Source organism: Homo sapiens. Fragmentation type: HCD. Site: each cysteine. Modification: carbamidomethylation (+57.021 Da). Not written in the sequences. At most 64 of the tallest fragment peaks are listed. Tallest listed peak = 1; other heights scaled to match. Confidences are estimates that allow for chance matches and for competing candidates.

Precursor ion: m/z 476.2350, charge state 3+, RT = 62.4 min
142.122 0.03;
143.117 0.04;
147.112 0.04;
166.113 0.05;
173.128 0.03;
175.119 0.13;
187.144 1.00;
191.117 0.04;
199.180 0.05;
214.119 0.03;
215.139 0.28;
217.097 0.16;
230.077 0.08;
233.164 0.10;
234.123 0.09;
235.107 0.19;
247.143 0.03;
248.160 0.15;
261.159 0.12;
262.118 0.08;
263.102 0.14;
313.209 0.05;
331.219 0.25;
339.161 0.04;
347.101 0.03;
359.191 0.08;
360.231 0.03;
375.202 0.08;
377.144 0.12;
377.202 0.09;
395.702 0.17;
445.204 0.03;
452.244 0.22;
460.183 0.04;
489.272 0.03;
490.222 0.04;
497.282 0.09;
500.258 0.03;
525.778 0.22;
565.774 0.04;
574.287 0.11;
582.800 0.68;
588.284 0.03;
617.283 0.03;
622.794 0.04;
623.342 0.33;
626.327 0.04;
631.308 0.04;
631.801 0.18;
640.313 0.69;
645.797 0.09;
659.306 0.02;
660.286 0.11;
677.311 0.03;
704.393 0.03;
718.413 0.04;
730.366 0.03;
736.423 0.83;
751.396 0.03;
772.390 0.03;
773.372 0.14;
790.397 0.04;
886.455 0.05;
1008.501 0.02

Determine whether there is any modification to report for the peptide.
None to report.

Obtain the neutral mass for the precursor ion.
The value is 1425.683 Da, the product of (m/z − 1.00728) and 3.

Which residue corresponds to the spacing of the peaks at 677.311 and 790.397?
The residue matching the gap of 113.086 is leucine or isoleucine (L/I), residue mass 113.084.

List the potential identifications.
FDNFIICADRR (0.99)

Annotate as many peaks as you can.
640.313 y10(2+) | 582.800 y9(2+) | 331.219 y2 | 525.778 y8(2+) | 452.244 y7(2+) | 235.107 a2 | 631.801 y10-NH3(2+) | 395.702 y6(2+) | 773.372 y6-NH3 | 263.102 b2 | 175.119 y1 | 261.159 int FI | 377.144 b3 | 574.287 y9-NH3(2+) | 660.286 y5-NH3 | 233.164 int FI-CO | 234.123 int NF-CO | 230.077 int DN | 262.118 int NF | 375.202 int NFI | 886.455 y7-NH3 | 166.113 y2(2+) | 313.209 y2-H2O | 790.397 y6 | 631.308 y10-H2O(2+) | 339.161 y5(2+) | 460.183 int ICAD | 347.101 int CAD | 677.311 y5 | 500.258 y4-NH3 | 772.390 y6-H2O | 659.306 y5-H2O